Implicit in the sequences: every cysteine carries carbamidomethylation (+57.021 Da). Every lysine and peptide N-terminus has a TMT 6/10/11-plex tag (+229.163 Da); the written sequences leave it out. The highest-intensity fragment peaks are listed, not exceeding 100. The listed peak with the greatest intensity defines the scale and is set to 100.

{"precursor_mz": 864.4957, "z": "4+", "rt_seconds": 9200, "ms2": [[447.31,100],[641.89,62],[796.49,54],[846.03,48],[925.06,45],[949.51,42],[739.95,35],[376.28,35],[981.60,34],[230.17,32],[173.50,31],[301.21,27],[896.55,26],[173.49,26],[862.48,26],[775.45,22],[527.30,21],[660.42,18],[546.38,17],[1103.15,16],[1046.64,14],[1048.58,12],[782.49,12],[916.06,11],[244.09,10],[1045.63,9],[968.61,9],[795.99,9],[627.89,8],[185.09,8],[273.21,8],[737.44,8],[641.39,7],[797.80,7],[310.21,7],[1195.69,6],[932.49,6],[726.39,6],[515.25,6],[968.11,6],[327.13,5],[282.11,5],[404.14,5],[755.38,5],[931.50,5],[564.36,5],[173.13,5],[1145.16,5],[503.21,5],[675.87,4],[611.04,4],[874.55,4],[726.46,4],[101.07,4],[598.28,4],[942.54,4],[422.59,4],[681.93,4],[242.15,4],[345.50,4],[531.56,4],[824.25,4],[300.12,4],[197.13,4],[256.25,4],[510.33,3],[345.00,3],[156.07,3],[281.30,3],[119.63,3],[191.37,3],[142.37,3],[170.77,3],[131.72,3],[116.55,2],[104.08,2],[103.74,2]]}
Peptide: APEPISTKPVIVTGLQDTTVSSDNVAK [99%]
Chemical formula: C144[13C]12H263N34[15N]3O49 | Calculated monoisotopic mass: 3453.9539 Da | Matched intensity: 74% | Measured neutral mass: 3453.954 Da | Residues the ladder does not order: P2-E3, P4-I5, S6-K8, P9-V10
Peak labels: 101.07 (immonium Q); 197.13 (int(PV)); 230.17 (cleaved tag); 242.15 (int(LQ)); 244.09 (int(QD)); 273.21 (a1); 301.21 (b1); 310.21 (int(PVI)); 376.28 (y1); 404.14 (int(SSDN)); 447.31 (y2); 510.33 (int(PVIVT)); 527.30 (b3); 546.38 (y3); 641.89 (b8^2); 660.42 (y4); 737.44 (b5); 739.95 (b10^2); 775.45 (y5); 796.49 (b11^2); 846.03 (b12^2); 862.48 (y6); 896.55 (b13^2); 916.06 (b14-18^2); 925.06 (b14^2); 931.50 (y7-18); 949.51 (y7); 981.60 (b15^2); 1045.63 (b16^2); 1048.58 (y8); 1103.15 (b17^2); 1145.16 (b18-17^2); 1195.69 (b19-17^2)

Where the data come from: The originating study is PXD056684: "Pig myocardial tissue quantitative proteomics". The origin of the sample is Sus scrofa domesticus. Conditions of this sample: strain: Large White; material: myocardial tissue. The proteins had been digested by trypsin. The instrument was Orbitrap Fusion, and the fragmentation method was HCD.